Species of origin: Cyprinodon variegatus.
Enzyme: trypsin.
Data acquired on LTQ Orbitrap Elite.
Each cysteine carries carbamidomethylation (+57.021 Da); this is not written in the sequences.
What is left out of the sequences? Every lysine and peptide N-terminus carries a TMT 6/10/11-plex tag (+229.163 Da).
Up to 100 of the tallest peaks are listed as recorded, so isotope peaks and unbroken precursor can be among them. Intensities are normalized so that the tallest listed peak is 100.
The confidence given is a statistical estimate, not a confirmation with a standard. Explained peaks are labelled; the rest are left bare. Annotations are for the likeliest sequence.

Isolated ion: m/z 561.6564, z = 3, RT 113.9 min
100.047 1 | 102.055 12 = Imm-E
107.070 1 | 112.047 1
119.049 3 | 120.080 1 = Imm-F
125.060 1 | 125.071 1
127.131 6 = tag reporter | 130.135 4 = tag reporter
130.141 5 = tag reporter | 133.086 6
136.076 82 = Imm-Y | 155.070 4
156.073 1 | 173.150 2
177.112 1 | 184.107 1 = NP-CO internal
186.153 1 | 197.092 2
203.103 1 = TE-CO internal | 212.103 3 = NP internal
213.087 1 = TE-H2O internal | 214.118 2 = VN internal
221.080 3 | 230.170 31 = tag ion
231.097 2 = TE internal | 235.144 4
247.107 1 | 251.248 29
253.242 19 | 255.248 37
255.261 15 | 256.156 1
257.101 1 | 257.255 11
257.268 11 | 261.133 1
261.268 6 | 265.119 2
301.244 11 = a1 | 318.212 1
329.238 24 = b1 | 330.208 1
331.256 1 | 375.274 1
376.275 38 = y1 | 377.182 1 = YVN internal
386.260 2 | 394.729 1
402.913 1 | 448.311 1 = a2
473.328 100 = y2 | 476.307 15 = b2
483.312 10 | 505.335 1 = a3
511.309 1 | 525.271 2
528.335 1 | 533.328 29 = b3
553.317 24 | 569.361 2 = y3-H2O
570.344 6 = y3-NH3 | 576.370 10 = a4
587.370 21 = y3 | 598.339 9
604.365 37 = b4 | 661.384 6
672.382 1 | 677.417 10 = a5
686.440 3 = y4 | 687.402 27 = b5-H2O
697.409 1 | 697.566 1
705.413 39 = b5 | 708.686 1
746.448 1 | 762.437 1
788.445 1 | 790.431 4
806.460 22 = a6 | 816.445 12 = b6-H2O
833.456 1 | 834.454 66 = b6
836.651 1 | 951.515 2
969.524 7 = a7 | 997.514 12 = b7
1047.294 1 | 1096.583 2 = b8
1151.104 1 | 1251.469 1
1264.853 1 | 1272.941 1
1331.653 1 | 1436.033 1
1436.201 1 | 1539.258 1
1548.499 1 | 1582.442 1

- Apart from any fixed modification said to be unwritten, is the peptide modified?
  No, none to report.

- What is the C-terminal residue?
  That is lysine (K).

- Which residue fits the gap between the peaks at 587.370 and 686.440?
  The gap comes to 99.070. The residue that fits is valine (V), residue mass 99.068.

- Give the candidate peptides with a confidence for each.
  VFGATEYVNPK
How sure: almost certain

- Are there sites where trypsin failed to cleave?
  There are none.

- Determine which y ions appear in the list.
  y1, y2, y3 and y4.

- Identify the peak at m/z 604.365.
  The identity of the m/z 604.365 peak is b4: the first 4 residues (VFGA), charge 1+.

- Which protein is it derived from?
  Alcohol dehydrogenase 1 (A0A3Q2D7Y6), residues 236 to 246; the same sequence is also encoded elsewhere (other genes: 1).